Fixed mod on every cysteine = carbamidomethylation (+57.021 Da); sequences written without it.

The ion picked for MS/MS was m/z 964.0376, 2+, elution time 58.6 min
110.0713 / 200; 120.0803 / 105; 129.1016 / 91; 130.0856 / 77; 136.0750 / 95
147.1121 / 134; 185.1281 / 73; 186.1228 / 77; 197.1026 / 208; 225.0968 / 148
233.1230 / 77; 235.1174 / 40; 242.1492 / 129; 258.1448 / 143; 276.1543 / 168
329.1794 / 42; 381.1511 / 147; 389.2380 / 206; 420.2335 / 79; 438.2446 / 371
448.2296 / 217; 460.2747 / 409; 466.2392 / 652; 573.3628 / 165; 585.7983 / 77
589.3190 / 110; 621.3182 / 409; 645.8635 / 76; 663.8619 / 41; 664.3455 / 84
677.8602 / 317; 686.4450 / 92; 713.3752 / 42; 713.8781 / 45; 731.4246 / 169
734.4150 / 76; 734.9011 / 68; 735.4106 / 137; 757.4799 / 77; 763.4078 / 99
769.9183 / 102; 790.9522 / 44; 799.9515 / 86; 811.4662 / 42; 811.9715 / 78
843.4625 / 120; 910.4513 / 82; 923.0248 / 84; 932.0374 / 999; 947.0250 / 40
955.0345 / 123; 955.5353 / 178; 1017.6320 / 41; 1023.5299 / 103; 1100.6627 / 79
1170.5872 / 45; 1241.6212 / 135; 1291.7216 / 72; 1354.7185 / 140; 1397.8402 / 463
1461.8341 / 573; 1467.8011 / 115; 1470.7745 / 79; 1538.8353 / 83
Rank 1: LQSHPTVM[+15.9949]LFALIALEK [almost certain, 99%]
Chemical formula: C89H147N21O24S
Theoretical neutral mass: 1926.0649 Da
Precursor mass error: -2.2 ppm
Bond coverage: 14 of 16
From protein: RING finger and SPRY domain-containing protein 1 (RSPRY1, Q96DX4)
Order taken from the database: L1-Q2, P5-T6
Assignments: 110.0713 imm H, 120.0803 imm F, 129.1016 y1-H2O+, 130.0856 y1-NH3+, 147.1121 y1+, 185.1281 internal AL, 197.1026 internal SH-CO, 225.0968 internal SH, 235.1174 internal HP, 242.1492 b2+, 258.1448 y2-H2O+, 276.1543 y2+, 329.1794 b3+, 389.2380 y3+, 438.2446 a4+, 448.2296 b4-H2O+, 460.2747 y4+, 466.2392 b4+, 573.3628 y5+, 585.7983 b10++, 621.3182 b11++, 664.3455 b6+, 677.8602 b12++, 686.4450 y6+, 731.4246 y13++, 735.4106 a7+, 757.4799 y7+, 763.4078 b7+, 769.9183 b14++, 790.9522 y14-H2O++, 799.9515 y14++, 811.4662 y15-CH4SO++, 811.9715 y15-CH4SO++ isotope, 843.4625 y15++, 910.4513 b8+, 932.0374 p-CH4SO++, 955.0345 p-H2O++, 955.5353 p-NH3++, 1017.6320 y9+, 1023.5299 b9+, 1100.6627 y10-CH4SO+, 1170.5872 b10+, 1241.6212 b11+, 1354.7185 b12+, 1397.8402 y13-CH4SO+, 1461.8341 y13+, 1467.8011 b13+, 1538.8353 b14+

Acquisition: Sampled organism(s): Homo sapiens. The peptides result from digestion with trypsin. Precursors were fragmented using HCD.